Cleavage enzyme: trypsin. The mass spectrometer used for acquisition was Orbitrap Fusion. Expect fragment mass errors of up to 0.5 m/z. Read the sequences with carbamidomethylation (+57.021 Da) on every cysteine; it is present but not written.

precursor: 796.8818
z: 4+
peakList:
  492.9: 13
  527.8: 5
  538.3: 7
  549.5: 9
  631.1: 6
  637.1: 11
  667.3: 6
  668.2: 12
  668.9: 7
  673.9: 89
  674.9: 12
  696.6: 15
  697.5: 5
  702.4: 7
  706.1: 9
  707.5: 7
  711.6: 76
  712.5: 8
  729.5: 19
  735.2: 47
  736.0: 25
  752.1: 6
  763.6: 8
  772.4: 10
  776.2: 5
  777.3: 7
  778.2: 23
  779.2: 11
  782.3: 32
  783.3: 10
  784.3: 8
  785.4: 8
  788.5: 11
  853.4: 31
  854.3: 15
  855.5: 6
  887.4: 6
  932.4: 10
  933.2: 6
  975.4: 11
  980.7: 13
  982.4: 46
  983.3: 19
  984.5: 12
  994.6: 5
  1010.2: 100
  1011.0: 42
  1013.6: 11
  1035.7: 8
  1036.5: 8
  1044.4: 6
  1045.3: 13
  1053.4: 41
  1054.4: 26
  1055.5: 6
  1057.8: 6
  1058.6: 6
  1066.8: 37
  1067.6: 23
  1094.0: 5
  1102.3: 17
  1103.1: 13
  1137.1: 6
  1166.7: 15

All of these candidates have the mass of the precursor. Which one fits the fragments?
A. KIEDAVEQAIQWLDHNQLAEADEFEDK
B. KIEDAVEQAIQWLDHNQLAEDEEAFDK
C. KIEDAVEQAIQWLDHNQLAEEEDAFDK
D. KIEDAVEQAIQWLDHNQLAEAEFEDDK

A (KIEDAVEQAIQWLDHNQLAEADEFEDK).

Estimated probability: 99%
Assignments: 1010.2 -> b17²⁺ | 673.9 -> b17³⁺ | 711.6 -> b18³⁺ | 735.2 -> b19³⁺ | 982.4 -> y8 | 1053.4 -> y9 | 1066.8 -> b18²⁺ | 782.3 -> y6 | 853.4 -> y7 | 1054.4 -> y9 isotope | 983.3 -> y8 isotope | 1102.3 -> b19²⁺ | 1166.7 -> b20²⁺ | 854.3 -> y7 isotope | 492.9 -> b9²⁺ | 980.7 -> y16²⁺ | 783.3 -> y6 isotope | 549.5 -> b10²⁺ | 538.3 -> y4 | 887.4 -> y15²⁺ | 667.3 -> y5 | 1044.4 -> y17²⁺